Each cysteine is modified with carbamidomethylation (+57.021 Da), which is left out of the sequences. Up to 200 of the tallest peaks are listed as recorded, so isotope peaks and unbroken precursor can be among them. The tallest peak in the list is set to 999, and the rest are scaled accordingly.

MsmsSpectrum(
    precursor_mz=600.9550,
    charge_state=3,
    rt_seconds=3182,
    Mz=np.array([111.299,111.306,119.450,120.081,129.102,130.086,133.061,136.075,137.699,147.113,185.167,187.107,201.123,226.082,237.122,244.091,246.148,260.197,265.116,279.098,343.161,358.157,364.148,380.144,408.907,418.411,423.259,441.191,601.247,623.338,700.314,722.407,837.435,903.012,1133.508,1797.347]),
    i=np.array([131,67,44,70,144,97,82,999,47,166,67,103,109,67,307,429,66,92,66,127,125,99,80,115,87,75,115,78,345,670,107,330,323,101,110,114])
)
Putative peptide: DQVEEVTYDVAQ(+0.98)YIK, confident, 99%
Modifications: deamidation on Q12; Chemical formula: C80H121N17O30; Calculated monoisotopic mass: 1799.8465 Da; Error: -1.9 ppm; Protein's organism: Homo sapiens; Measured neutral mass: 1799.843 Da; Residues whose order the peaks leave open: D1-Q2, E4-V6, T7-Y8, A11-Q12
Ions assigned:
mz,ion
129.10,y1-H2O
130.09,y1-NH3
136.08,Imm-Y
147.11,y1
201.12,internal VT
226.08,b2-H2O
237.12,internal TY-CO
244.09,b2
260.20,y2
265.12,internal TY
279.10,internal YD
343.16,b3
364.15,internal AQ(+0.98)Y
380.14,internal TYD
423.26,y3
623.34,y5
700.31,b6
722.41,y6
837.44,y7

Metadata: Sample organism: Homo sapiens. Digestion of the proteins employed trypsin. Which fragmentation method? HCD.